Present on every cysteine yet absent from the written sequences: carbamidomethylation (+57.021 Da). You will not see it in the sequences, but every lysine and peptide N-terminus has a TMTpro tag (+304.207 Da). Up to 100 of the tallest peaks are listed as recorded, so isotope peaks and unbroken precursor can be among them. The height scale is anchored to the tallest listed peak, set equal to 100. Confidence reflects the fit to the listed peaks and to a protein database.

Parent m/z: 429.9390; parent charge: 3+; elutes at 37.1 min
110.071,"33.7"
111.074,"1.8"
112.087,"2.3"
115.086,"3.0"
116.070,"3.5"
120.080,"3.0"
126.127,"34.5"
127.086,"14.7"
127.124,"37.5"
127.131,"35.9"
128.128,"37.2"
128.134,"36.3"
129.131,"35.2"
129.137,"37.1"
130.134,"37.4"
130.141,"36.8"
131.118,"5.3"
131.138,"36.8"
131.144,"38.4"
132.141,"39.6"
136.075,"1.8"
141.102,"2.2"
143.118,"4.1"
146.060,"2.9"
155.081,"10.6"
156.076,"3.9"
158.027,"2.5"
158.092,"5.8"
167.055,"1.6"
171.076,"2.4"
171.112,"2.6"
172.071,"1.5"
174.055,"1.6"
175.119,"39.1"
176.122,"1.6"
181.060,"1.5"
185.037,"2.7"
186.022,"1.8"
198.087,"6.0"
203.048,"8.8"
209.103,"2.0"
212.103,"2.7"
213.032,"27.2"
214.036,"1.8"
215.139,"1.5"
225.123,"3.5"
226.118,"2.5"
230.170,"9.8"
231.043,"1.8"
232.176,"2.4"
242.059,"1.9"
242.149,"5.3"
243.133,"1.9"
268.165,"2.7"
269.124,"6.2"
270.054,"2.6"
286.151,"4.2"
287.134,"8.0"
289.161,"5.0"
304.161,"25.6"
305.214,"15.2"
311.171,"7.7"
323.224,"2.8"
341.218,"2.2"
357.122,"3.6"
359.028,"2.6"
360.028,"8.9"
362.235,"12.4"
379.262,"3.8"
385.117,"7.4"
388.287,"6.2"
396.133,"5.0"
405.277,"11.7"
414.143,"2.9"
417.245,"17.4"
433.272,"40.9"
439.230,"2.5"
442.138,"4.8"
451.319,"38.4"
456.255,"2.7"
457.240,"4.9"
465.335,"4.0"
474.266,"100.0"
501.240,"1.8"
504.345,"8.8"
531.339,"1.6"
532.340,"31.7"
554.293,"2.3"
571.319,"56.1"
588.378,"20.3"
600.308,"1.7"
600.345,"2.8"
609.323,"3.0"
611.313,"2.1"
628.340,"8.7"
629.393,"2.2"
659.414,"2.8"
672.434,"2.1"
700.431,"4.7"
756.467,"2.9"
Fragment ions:
451.32  y1 +K
588.38  y2 +H
659.41  y3 +A
756.47  y4 +P
362.24  b1 +G
433.27  b2 +A
532.34  b3 +V
629.39  b4 +P
700.43  b5 +A
405.28  a2
504.35  a3
672.43  a5
268.17  AVP internal
110.07  imm H
305.21  tag ion
126.13  reporter ion
127.12  reporter ion
127.13  reporter ion
128.13  reporter ion
128.13  reporter ion
129.13  reporter ion
129.14  reporter ion
130.13  reporter ion
130.14  reporter ion
131.14  reporter ion
131.14  reporter ion
132.14  reporter ion
111.07  imm H isotope
First choice: GAVPAHK
Probability: 0.99
Calculated mass: 1286.7956 Da | Error: -0.3 ppm | Bond coverage: 6 of 6 | Protein match: tRNA methyltransferase 10 homolog A (Trmt10a, Q8C1Z8) | Position in protein: 276-282 | Stretches of unproven order: none

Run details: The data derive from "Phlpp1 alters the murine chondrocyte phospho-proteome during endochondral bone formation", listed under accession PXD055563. Biological source: Mus musculus. The sample: material: chondrocytes; extract: total protein (unenriched); fraction: 10. The protease here was trypsin. Spectra were acquired on Orbitrap Fusion Lumos.